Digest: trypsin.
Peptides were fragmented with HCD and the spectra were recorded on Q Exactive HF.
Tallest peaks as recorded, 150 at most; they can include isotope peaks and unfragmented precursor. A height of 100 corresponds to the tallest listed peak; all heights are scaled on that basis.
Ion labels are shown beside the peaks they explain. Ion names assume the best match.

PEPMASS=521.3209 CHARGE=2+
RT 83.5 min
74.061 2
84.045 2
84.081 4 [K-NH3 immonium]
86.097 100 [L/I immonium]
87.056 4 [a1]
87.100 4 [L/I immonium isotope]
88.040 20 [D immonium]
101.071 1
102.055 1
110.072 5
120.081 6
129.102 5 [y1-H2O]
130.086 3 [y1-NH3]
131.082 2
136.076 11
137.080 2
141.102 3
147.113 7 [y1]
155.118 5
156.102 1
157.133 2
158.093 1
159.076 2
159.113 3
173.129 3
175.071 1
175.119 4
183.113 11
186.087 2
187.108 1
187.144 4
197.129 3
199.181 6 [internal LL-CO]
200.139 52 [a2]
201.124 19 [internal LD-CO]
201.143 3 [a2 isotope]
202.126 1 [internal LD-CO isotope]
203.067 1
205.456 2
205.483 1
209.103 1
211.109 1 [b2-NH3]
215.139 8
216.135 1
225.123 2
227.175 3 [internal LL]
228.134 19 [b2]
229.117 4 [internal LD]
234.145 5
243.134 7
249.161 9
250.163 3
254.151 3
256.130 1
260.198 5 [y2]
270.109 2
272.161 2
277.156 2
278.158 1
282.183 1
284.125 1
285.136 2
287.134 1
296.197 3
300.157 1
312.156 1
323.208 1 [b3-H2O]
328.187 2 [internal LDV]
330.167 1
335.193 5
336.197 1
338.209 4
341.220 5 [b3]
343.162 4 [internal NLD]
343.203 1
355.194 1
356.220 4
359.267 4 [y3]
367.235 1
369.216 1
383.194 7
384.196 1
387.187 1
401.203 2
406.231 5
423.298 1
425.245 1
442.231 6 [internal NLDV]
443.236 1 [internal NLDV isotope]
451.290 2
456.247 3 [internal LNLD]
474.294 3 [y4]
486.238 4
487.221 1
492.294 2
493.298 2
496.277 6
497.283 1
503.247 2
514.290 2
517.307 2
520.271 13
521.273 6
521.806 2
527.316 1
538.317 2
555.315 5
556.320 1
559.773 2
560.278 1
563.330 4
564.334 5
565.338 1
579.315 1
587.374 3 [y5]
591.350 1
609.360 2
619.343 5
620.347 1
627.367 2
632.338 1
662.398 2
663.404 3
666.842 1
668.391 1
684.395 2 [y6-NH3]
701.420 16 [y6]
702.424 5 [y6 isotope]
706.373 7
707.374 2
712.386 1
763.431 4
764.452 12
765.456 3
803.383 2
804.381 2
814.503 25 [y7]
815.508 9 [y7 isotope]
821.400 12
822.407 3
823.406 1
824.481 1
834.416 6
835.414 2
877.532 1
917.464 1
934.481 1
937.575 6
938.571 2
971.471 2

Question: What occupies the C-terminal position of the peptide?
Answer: Lysine, K.

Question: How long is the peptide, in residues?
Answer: 9 residues long.

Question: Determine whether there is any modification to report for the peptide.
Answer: No, nothing to report.

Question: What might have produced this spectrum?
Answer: NLLNLDVIK (99%)

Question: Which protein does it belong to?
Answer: WD repeat-containing protein 36 (WDR36, Q8NI36), residues 708 to 716.

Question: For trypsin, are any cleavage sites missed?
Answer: Zero missed sites.

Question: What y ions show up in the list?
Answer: y1, y2, y3, y4, y5, y6 and y7.